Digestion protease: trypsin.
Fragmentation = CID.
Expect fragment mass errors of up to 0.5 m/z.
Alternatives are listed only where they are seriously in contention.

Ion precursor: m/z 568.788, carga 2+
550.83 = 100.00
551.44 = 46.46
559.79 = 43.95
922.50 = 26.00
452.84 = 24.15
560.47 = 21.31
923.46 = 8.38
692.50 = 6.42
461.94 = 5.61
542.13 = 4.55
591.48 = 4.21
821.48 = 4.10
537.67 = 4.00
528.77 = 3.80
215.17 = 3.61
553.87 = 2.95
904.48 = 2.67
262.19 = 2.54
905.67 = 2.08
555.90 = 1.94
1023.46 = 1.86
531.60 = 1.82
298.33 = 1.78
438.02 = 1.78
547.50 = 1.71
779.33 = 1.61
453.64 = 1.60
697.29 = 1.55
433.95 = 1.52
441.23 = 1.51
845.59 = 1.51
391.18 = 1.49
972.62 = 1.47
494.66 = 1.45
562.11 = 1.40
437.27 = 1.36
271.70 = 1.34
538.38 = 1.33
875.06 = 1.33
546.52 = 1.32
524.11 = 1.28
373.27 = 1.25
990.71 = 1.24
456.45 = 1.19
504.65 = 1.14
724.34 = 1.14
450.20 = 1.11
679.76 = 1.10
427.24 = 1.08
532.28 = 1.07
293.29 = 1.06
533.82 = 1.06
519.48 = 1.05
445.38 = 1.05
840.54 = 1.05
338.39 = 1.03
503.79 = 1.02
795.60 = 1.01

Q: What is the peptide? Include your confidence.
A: LTTETSLEDK (0.99)

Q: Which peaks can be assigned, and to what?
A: y2 262.19; y5 591.48; y6 692.50; y7 821.48; y8 922.50; y8^2 461.94; b2 215.17; y8-H2O 904.48; y8-H2O^2 452.84; precursor-H2O^2 559.79; y8 13C 923.46

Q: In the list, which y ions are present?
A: y2, y5, y6, y7 and y8.

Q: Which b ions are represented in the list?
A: b2.

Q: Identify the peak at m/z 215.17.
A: m/z 215.17 is b2: the first 2 residues (LT), charge 1+.

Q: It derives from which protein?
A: Ig-like domain (Group 2) (SAMN02745229_02748, A0A1M5ZVN4, Butyrivibrio fibrisolvens), residues 763 to 772.